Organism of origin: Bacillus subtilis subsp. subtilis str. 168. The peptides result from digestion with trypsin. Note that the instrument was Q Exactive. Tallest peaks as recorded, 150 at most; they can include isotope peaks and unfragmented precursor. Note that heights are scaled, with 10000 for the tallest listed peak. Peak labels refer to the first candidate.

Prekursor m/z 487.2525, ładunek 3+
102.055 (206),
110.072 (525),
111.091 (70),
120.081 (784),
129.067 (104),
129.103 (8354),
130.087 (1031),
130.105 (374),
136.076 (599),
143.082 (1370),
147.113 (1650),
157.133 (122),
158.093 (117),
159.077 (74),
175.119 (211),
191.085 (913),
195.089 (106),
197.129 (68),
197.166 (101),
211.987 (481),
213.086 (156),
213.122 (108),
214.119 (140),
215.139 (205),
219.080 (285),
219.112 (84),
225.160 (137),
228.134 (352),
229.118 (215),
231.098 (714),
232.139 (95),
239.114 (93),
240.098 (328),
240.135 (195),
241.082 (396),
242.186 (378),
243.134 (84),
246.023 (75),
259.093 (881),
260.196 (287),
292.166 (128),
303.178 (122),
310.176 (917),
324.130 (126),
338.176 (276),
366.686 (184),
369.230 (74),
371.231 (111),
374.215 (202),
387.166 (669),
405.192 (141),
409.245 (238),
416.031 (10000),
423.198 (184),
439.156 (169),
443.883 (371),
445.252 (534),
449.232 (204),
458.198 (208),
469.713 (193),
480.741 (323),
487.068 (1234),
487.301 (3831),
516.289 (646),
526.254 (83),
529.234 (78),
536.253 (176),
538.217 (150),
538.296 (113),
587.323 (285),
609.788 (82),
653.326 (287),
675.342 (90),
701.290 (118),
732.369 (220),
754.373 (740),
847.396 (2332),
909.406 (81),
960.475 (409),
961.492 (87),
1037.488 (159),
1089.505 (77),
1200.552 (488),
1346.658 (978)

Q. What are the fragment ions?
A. 102.055 -> imm(E), 110.072 -> imm(H), 129.103 -> y1-H2O, 130.087 -> y1-NH3, 130.105 -> y1-H2O 13C, 136.076 -> imm(Y), 147.113 -> y1, 225.160 -> b2-NH3, 242.186 -> b2, 292.166 -> y2-H2O, 310.176 -> y2, 324.130 -> internal-GHE, 338.176 -> y5++, 366.686 -> y6++, 371.231 -> b3, 409.245 -> y3, 423.198 -> internal-LN[Deamidated]GH, 439.156 -> internal-N[Deamidated]GHE, 480.741 -> y8++, 526.254 -> b9++, 536.253 -> y9-H2O++, 609.788 -> y10++, 675.342 -> y5, 732.369 -> y6, 847.396 -> y7, 960.475 -> y8, 1200.552 -> y10-H2O, 1346.658 -> y11

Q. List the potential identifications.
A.
* IKEELN[Deamidated]GHEVYK [high]

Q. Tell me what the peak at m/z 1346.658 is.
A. m/z: 1346.658 | Ion: y11 | Description: the last 11 residues (KEELNGHEVYK), charge 1+

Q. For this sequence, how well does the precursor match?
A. Referenced to the computed m/z of 487.2524, the error is +0.1 ppm.